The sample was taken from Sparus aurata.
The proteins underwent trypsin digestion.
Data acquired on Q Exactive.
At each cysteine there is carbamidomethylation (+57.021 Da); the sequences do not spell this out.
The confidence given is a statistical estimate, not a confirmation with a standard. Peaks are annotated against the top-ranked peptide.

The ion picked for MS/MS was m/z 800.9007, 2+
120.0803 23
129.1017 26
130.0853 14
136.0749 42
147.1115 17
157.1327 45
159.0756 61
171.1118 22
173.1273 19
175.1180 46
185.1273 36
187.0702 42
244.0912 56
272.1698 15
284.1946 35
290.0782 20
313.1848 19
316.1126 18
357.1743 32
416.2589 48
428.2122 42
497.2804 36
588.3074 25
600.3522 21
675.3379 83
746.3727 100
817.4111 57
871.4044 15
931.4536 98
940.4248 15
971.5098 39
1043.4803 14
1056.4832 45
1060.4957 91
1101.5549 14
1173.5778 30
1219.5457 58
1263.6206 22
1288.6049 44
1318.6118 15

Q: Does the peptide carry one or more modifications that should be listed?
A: No modifications to list.

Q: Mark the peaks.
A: 746.37 y8; 931.45 y10; 1060.50 y11; 675.34 y7; 159.08 int. AS; 817.41 y9; 244.09 int. QD; 416.26 y4; 175.12 y1; 157.13 a2; 1288.60 y13; 187.07 int. DA; 428.21 b4; 185.13 b2; 357.17 int. LQD; 1173.58 y12; 588.31 y6; 171.11 int. AV; 313.18 b3

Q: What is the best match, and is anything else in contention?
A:
#1 ALQDLENAASGDAAVR, 99%

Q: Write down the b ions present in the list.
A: b2, b3 and b4.

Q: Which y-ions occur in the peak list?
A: y1, y4, y6, y7, y8, y9, y10, y11, y12 and y13.